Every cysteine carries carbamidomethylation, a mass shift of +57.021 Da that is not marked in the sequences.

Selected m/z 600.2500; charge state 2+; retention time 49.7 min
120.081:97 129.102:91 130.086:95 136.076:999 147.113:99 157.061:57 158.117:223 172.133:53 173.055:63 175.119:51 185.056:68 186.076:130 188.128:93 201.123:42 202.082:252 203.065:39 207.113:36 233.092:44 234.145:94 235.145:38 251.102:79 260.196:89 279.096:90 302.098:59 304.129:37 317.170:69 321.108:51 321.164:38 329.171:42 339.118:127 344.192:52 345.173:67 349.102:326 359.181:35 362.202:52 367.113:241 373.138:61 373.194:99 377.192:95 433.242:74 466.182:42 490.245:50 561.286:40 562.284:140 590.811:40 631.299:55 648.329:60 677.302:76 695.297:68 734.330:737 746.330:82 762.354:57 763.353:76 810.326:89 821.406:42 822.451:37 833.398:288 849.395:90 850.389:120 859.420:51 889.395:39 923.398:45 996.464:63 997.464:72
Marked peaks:
- y1-H2O+, 129.102
- y1-NH3+, 130.086
- immonium Y, 136.076
- y1+, 147.113
- internal GD, 173.055
- y2+, 234.145
- internal GDE, 302.098
- a2+, 339.118
- y3-H2O+, 344.192
- y3-NH3+, 345.173
- b2-H2O+, 349.102
- y3+, 362.202
- b2+, 367.113
- internal GDEA, 373.138
- y4+, 433.242
- b3+, 466.182
- y5+, 562.284
- y6+, 677.302
- y7+, 734.330
- y8+, 833.398
- y9+, 996.464
- y9+ iso1, 997.464
Rank 1: (carb)-CYVGDEAQSK - confident
Calculated mass: 1198.4925 Da | Precursor error: -5.8 ppm | Share of listed intensity explained: 57% | Cleavages seen: 9 of 9 | Precursor neutral mass: 1198.485 Da

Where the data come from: This one is from Homo sapiens. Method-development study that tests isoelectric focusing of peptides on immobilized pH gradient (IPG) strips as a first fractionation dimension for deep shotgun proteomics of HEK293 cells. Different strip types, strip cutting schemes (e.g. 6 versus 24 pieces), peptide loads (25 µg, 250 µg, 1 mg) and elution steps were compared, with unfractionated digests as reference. Sample conditions: run type: fraction series; strain: HEK293; material: cells; dose: 250 µg peptide; fraction: 01. Method used for fragmentation: HCD.